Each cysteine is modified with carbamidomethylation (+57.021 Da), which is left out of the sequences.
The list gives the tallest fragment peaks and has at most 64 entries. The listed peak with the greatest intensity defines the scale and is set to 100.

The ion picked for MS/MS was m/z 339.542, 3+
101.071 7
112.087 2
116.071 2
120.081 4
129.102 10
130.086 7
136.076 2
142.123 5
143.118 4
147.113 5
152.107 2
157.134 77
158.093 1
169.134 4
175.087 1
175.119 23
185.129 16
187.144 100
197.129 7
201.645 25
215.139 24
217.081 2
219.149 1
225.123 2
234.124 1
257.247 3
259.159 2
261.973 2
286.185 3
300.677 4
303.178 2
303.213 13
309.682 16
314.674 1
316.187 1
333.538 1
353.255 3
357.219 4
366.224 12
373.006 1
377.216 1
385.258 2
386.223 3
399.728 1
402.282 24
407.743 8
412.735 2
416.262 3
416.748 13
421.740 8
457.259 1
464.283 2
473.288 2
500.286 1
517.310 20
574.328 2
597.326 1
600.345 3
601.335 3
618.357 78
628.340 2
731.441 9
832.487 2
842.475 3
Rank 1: ALTLTDVKR, 99%
Modified residues: none
Molecular formula: C44H81N13O14
Theoretical neutral mass: 1015.6026 Da
Intensity explained: 84%
Cleavages seen: 8 of 8
From protein: Aspartyl/glutamyl-tRNA(Asn/Gln) amidotransferase subunit C (gatC, Q2T294)
Residues: 2-10
Protein's organism: Burkholderia thailandensis
Observed mass: 1015.604 Da
Residues whose order the peaks leave open: none
Peak assignments: 187.144 -> internal LT-CO; 618.357 -> y5; 157.134 -> a2; 201.645 -> y3 2+; 402.282 -> y3; 215.139 -> internal LT; 175.119 -> y1; 517.310 -> y4; 309.682 -> y5 2+; 185.129 -> b2; 303.213 -> y2; 416.748 -> y7 2+; 366.224 -> y6 2+; 731.441 -> y6; 407.743 -> y7-H2O 2+; 197.129 -> internal LT-H2O; 300.677 -> y5-H2O 2+; 357.219 -> y6-H2O 2+; 601.335 -> y5-NH3; 600.345 -> y5-H2O; 286.185 -> y2-NH3; 217.081 -> internal TD; 464.283 -> y8-H2O 2+; 832.487 -> y7; 385.258 -> y3-NH3; 259.159 -> y4 2+; 473.288 -> y8 2+; 112.087 -> imm R-NH3; 158.093 -> y1-NH3; 597.326 -> b6-H2O; 316.187 -> internal TLT; 333.538 -> precursor-H2O 3+; 500.286 -> y4-NH3

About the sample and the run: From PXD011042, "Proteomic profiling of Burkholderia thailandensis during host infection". Organisms in this study: Homo sapiens and Burkholderia thailandensis. Sample details: extract: total lysate (input); fraction: gel band 10. For digestion, trypsin was used. Spectra were acquired on Q Exactive.